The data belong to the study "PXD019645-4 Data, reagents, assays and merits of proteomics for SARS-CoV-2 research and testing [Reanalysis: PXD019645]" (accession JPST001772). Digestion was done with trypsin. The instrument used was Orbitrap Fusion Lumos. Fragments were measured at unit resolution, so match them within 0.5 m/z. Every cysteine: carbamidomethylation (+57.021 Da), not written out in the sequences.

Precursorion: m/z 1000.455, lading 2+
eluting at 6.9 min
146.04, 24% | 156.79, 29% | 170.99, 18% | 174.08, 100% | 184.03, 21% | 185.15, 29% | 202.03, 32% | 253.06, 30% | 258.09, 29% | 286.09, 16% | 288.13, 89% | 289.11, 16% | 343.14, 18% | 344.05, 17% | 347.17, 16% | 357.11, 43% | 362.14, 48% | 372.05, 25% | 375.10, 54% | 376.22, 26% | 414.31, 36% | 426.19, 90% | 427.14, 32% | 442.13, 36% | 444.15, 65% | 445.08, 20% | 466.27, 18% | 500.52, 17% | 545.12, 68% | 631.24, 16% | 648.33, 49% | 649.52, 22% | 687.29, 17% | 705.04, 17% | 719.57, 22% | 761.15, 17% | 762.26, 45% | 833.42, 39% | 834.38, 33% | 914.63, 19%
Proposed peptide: [Acetyl]-MNSSTPSTGVYANGNDSKK
Certainty: 90%
Elemental formula: C81H130N24O33S
Calculated monoisotopic mass: 1998.8953 Da
Matched intensity: 54%
Order not fixed by the main ion series: S4-T5, P6-Y11, G14-D16, S17-K19
Interpreted peaks: a1 = 146.04, b1 = 174.08, y2-17 = 258.09, b2 = 288.13, a3 = 347.17, b3-18 = 357.11, y3 = 362.14, b3 = 375.10, b4-18 = 444.15, b5-18 = 545.12, y6-17 = 631.24, y6 = 648.33, y6+i = 649.52, y14^2 = 719.57, y7 = 762.26, y8 = 833.42